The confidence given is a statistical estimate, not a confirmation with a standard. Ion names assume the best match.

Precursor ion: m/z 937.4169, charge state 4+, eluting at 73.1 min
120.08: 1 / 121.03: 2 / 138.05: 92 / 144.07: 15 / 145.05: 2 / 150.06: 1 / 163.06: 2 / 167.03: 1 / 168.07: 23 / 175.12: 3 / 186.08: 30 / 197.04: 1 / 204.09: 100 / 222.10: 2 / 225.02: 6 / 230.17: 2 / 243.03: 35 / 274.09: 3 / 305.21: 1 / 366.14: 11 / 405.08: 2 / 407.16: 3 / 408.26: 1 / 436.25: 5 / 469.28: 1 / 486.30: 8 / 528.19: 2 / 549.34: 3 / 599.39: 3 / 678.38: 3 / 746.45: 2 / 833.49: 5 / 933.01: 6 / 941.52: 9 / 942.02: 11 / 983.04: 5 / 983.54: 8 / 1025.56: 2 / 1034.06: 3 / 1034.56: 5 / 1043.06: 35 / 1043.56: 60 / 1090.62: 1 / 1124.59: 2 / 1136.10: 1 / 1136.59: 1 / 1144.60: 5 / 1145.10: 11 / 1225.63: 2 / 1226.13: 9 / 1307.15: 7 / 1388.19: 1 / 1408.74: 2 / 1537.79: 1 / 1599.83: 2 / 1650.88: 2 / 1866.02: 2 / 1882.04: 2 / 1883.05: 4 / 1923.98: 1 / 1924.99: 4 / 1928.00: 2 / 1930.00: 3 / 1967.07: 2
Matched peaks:
y(1) +R 175.12
y(4) +PTL 486.30
y(5) +L 599.39
y(6) +F 746.45
y(7) +S 833.49
y(10) +GSL 1090.62
b(1) +[TMTpro]-M 436.25
b(2) +I 549.34
b(3) +E 678.38
b(8) 1136.59
y(4)-NH3 469.28
a(1) 408.26
HexNAc fragment 138.05
HexNAc fragment 144.07
HexNAc-2H2O 168.07
HexNAc-H2O 186.08
HexNAc 204.09
HexHexNAc 366.14
Hex2HexNAc 528.19
Y0++ 941.52
Y1++ 1043.06
Y2++ 1144.60
Y3++ 1225.63
Y0 1882.04
imm. F 120.08
whole tag 305.21
Y0++ isotope 942.02
Y1++ isotope 1043.56
Y2++ isotope 1145.10
Call: [TMTpro]-MIENGSLSFLPTLR with an N-glycan of about 1865 Da, composition not settled (0.90)

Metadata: Organism: Homo sapiens. Sample details: material: aortic valve leaflet; extract: guanidine HCl extract, glycopeptide enriched (HILIC-Z); multiplexed groups: control valve, noncalcified and calcified regions of diseased valve, pooled reference. Digestion was done with trypsin. For these measurements the instrument was Orbitrap Ascend and fragmentation was done by HCD.